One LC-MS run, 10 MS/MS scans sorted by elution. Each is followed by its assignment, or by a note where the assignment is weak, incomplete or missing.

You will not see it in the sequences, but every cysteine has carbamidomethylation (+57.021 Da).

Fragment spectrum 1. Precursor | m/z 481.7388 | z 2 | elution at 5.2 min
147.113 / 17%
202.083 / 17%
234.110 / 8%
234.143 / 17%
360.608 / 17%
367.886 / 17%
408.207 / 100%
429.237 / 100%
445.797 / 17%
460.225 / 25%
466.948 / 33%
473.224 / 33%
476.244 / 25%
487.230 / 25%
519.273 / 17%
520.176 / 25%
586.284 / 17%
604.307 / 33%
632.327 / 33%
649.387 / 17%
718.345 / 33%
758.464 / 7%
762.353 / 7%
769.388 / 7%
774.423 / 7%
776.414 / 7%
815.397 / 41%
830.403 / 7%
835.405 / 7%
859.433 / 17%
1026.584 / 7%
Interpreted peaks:
y1: 147.113
y2: 234.143
y7²⁺: 408.207
precursor-NH3²⁺: 473.224
y4: 476.244
b4: 487.230
y5-H2O: 586.284
y5: 604.307
y6: 718.345
y7: 815.397
Leading candidate: FPNQNQSK
Match confidence: 0.99
Close rivals: none found
Bond coverage: 6 of 7; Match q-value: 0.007

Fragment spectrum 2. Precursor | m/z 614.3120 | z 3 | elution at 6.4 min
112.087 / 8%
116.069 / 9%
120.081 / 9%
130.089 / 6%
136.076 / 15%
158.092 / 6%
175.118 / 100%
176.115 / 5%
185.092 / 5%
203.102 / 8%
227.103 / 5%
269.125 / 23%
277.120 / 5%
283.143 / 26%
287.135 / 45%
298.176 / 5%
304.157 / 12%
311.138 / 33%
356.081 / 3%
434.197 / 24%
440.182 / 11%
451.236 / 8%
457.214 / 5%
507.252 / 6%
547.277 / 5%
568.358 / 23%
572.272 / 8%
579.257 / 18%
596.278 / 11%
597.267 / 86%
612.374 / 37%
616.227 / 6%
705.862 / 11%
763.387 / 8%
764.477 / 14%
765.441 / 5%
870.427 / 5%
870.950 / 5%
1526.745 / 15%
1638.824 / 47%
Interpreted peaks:
R-NH3 immonium: 112.087
y1-NH3: 158.092
y1: 175.118
b2-H2O: 185.092
b2: 203.102
b3-H2O: 298.176
y5: 568.358
y12²⁺: 705.862
y13²⁺: 763.387
y7: 764.477
y15²⁺: 870.427
y14: 1638.824
Leading candidate: TTLDENDCKPVPPAKR
Match confidence: 0.90
Close rivals: none found
Bond coverage: 7 of 15; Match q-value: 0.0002

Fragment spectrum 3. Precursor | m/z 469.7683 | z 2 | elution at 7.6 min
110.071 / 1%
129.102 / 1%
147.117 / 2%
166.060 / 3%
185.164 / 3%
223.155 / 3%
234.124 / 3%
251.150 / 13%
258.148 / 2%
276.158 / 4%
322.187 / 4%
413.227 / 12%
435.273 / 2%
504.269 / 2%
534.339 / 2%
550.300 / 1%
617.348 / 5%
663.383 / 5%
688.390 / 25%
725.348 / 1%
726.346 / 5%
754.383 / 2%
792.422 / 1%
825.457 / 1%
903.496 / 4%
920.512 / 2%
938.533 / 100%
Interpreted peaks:
H immonium: 110.071
y1-H2O: 129.102
a2: 223.155
b2: 251.150
y2-H2O: 258.148
y2: 276.158
b3: 322.187
y7²⁺: 413.227
b4: 435.273
y4: 504.269
b5: 534.339
y5: 617.348
b6: 663.383
y6: 688.390
b7: 792.422
y7: 825.457
precursor: 938.533
Leading candidate: LHALVEEK
Match confidence: 0.99
Close rivals: none found
Bond coverage: 7 of 7; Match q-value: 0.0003

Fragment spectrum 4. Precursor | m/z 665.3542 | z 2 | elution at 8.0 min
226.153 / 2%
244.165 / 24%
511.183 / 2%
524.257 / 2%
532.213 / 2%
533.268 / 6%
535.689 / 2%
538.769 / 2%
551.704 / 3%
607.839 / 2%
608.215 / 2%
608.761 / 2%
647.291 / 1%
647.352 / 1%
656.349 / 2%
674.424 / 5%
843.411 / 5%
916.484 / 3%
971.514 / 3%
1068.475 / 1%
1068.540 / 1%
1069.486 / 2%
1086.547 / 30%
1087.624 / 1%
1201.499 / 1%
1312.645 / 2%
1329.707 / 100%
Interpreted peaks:
y2-H2O: 226.153
y2: 244.165
y10²⁺: 607.839
precursor-H2O²⁺: 656.349
b8: 971.514
b9-H2O: 1068.540
b9: 1086.547
precursor: 1329.707
Leading candidate: DLLTRDEKDPK
Match confidence: 0.90
Close rivals: none found
Bond coverage: 3 of 10; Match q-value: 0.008

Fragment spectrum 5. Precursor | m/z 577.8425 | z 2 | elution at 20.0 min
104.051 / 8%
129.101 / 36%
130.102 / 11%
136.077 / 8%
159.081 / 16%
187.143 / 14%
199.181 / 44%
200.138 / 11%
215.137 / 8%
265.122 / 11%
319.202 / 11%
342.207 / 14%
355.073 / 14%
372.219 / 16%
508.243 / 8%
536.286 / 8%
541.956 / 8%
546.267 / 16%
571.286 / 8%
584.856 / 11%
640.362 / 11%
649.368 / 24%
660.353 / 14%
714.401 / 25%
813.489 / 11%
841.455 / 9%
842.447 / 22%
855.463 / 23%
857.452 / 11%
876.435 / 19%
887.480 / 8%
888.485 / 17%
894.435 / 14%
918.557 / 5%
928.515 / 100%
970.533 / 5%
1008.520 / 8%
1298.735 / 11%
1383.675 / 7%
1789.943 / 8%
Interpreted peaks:
a2: 199.181
y3: 319.202
b3: 342.207
y7: 714.401
y8: 813.489
y9: 928.515
Leading candidate: LIDVANPITAK
Match confidence: 0.90
Close rivals: none found
Bond coverage: 4 of 10; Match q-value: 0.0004

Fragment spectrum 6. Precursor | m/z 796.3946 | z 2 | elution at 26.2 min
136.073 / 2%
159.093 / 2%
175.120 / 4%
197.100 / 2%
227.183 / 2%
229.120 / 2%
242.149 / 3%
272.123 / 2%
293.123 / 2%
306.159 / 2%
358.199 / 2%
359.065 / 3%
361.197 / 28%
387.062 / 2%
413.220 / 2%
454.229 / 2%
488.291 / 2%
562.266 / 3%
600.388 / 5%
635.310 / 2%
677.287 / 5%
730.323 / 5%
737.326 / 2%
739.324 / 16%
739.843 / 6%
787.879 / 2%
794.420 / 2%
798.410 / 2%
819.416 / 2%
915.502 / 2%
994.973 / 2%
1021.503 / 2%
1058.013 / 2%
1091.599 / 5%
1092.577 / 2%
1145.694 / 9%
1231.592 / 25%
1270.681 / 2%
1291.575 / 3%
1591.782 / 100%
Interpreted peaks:
W immonium: 159.093
y1: 175.120
y2: 361.197
b5: 677.287
precursor-NH3²⁺: 787.879
y7: 915.502
b10: 1231.592
precursor: 1591.782
Leading candidate: RFEEDLNIVDWR
Match confidence: 0.90
Close rivals: none found
Bond coverage: 3 of 11; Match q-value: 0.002

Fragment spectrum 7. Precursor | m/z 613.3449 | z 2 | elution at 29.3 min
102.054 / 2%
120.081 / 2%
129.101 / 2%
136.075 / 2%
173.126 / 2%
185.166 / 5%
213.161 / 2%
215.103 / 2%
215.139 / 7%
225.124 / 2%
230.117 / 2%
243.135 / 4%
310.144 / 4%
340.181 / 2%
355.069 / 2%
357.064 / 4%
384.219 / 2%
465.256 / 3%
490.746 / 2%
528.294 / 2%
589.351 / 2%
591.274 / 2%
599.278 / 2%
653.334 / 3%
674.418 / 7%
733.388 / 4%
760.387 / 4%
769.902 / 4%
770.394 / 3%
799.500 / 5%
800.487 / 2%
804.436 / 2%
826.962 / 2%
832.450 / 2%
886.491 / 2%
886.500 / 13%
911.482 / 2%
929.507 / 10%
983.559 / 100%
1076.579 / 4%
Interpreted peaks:
a1: 102.054
F immonium: 120.081
y1-H2O: 129.101
a2: 215.139
b2-H2O: 225.124
b2: 243.135
b3: 340.181
y6: 674.418
y8: 886.500
y9: 983.559
Leading candidate: ELPPDPLFGLK
Match confidence: 0.85
Close rivals: none found
Bond coverage: 3 of 10; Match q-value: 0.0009

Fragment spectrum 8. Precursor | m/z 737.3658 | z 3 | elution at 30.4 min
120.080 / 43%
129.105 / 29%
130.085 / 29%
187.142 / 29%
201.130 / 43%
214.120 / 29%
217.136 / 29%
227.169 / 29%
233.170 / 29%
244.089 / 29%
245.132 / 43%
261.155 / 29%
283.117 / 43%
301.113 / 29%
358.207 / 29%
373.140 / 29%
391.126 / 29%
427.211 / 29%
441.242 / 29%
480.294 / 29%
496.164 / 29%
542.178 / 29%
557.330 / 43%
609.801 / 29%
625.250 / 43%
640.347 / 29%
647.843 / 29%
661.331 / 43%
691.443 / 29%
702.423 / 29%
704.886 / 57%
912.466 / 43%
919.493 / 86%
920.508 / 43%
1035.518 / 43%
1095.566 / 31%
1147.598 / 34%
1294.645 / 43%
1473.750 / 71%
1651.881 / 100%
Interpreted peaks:
F immonium: 120.080
y1-NH3: 130.085
b3: 301.113
b5-NH3: 542.178
y5: 557.330
y11²⁺: 647.843
y8: 919.493
y10: 1147.598
y14: 1651.881
Leading candidate: DANEEPFIFLDPQHPELAK
Match confidence: 0.90
Close rivals: none found
Bond coverage: 6 of 18; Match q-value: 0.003

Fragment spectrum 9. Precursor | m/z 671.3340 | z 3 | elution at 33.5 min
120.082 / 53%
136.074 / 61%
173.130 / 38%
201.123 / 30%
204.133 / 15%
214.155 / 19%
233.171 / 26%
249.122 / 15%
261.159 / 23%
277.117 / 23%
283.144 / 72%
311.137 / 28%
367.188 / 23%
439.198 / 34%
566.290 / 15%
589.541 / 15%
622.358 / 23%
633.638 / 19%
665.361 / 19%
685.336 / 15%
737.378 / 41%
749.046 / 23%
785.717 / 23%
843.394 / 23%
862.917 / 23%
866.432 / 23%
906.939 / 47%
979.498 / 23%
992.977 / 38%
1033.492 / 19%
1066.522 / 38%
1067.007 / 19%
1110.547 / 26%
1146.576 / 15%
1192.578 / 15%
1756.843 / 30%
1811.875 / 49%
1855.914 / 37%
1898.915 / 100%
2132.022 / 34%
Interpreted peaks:
F immonium: 120.082
a2: 173.130
b2: 201.123
y5: 622.358
y16³⁺: 633.638
y6: 737.378
y14²⁺: 862.917
y7: 866.432
y8: 979.498
b9: 1033.492
y9: 1110.547
b10: 1146.576
y15: 1811.875
y16: 1898.915
Leading candidate: LSSDEIEKMIEDAEKFK
Match confidence: 0.99
Close rivals: none found
Bond coverage: 8 of 16; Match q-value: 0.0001

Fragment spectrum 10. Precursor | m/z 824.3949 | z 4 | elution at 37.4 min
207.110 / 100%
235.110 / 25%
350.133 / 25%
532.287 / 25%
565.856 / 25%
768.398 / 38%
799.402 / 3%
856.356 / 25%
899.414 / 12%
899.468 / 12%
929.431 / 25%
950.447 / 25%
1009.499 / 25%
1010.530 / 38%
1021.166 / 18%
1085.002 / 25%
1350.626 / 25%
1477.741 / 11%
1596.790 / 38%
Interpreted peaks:
a2: 207.110
b2: 235.110
b3: 350.133
y6: 768.398
y8: 1010.530
y13: 1596.790
Leading candidate: SFDDADIIHINDEVNPFNDLEIVHDELR
Match confidence: 0.60
Close rivals: none found

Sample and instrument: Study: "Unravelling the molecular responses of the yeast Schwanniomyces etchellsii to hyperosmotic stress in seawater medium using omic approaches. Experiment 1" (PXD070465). Recorded for this sample: organism: Schwanniomyces etchellsii; strain: CECT 11406; material: yeast cells. Digestion of the proteins employed trypsin. Measurements were performed with TripleTOF 6600+ as the instrument.